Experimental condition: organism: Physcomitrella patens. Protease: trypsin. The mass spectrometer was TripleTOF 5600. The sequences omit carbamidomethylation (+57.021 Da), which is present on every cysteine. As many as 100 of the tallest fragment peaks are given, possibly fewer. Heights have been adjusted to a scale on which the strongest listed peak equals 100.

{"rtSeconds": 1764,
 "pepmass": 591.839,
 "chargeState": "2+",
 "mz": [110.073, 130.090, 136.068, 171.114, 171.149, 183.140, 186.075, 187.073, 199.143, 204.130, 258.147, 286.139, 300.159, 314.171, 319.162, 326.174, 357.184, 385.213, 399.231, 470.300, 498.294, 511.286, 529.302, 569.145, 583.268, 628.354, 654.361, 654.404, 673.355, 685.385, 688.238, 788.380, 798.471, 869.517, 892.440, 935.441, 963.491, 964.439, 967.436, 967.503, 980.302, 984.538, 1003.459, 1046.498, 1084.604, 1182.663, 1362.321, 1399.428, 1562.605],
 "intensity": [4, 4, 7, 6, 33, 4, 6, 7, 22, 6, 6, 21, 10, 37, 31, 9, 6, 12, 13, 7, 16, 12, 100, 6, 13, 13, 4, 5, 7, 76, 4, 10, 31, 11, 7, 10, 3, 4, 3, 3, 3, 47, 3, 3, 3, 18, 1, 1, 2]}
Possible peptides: {"VVDALGVPIDGK": "99%"}
PTMs: none; Molecular formula: C53H91N13O17; Theoretical neutral mass: 1181.6656 Da; Share of listed intensity explained: 73%; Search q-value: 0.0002; Precursor neutral mass: 1181.663 Da; Residues the ladder does not order: P8-I9, D10-K12
Annotated peaks:
319.162	y3
529.302	y5
628.354	y6
685.385	y7
798.471	y8
869.517	y9
984.538	y10
199.143	b2
314.171	b3
385.213	b4
498.294	b5
511.286	y5-H2O
967.503	y10-NH3
171.149	a2
470.300	a5
171.114	int LG
187.073	int DA
286.139	int VDA
326.174	int PID